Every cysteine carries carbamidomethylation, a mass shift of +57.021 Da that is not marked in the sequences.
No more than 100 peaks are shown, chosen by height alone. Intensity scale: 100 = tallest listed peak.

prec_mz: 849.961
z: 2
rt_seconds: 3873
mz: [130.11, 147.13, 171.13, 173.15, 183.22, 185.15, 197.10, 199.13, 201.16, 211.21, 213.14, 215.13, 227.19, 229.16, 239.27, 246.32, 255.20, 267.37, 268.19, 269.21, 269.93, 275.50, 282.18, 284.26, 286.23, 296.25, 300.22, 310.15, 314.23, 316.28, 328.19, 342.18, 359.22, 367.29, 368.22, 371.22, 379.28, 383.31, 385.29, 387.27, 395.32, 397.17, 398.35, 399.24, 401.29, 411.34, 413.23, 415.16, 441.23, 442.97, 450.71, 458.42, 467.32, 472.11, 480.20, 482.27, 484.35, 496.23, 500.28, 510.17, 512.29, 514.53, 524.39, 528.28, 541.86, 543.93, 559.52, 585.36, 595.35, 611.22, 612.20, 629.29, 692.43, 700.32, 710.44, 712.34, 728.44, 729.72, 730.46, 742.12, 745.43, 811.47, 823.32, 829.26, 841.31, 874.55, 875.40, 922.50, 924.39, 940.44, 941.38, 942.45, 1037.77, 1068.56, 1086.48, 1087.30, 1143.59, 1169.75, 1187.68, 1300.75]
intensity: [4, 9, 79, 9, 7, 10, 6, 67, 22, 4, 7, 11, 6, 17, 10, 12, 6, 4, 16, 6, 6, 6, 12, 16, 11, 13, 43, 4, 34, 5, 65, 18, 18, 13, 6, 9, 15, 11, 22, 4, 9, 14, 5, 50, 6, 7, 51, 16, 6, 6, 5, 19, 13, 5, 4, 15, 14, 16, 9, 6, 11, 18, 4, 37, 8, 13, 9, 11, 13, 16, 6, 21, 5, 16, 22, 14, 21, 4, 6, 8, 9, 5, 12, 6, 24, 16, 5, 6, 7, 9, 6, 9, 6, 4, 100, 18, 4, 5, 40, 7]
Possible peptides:
  VVEALTPDEADTVLVK (0.99)
Mods: none
Molecular formula: C75H127N17O27
Monoisotopic mass: 1697.9087 Da
Share of listed intensity explained: 49%
Cleavages seen: 13 of 15
Matched peaks: 130.11 y1-17, 147.13 y1, 171.13 a2, 199.13 b2, 229.16 y2-17, 246.32 y2, 300.22 a3, 310.15 b3-18, 328.19 b3, 359.22 y3, 371.22 a4, 399.24 b4, 441.23 y4-17, 458.42 y4, 484.35 a5, 512.29 b5, 543.93 y10^2, 559.52 y5, 585.36 a6, 595.35 b6-18, 692.43 b7-18, 710.44 b7, 728.44 y7-17, 745.43 y7, 874.55 y8, 875.40 y8 M+1, 1068.56 y10-18, 1086.48 y10, 1087.30 y10 M+1, 1169.75 y11-18, 1187.68 y11, 1300.75 y12

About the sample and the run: Sample details: organism: Salmonella enterica serovar Typhimurium; material: cells; medium: M9CA medium with glucose. The proteins were cleaved with trypsin. Source instrument: Orbitrap Fusion Lumos. The fragment scans are low resolution (about ±0.5 m/z).